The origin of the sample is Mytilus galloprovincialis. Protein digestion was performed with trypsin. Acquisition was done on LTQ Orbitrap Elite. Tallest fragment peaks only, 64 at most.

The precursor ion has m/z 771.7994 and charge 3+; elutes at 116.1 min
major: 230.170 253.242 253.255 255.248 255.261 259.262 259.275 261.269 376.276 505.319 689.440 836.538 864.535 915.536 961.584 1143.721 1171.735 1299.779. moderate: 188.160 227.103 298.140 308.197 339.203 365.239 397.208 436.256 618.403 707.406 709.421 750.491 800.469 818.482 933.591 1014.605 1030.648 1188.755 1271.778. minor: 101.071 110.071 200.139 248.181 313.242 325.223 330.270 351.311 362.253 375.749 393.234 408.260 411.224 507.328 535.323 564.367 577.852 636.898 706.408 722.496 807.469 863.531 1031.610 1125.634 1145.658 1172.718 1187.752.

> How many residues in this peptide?
Residues: 14.

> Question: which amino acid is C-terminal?
Lysine, written K.

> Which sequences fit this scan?
(+229.16)-YK(+229.16)NPPLQVPEAIEK(+229.16) (high, 99%)

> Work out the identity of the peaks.
864.535,b_3
915.536,y_6
230.170,intact tag
1299.779,b_7
505.319,y_2
961.584,b_4
376.276,y_1
836.538,a_3
689.440,y_4
298.140,internal PEA
618.403,y_3
227.103,internal PE
818.482,y_5
436.256,internal PPLQ
397.208,internal VPEA
1014.605,y_7
750.491,b_2
933.591,a_4
365.239,a_1
308.197,internal PPL
339.203,internal PLQ
800.469,y_5-H2O
722.496,a_2
1125.634,y_8-NH3
101.071,Imm-Q
393.234,b_1
535.323,internal PPLQV
375.749,b_2++
577.852,b_6-NH3++
411.224,internal PEAI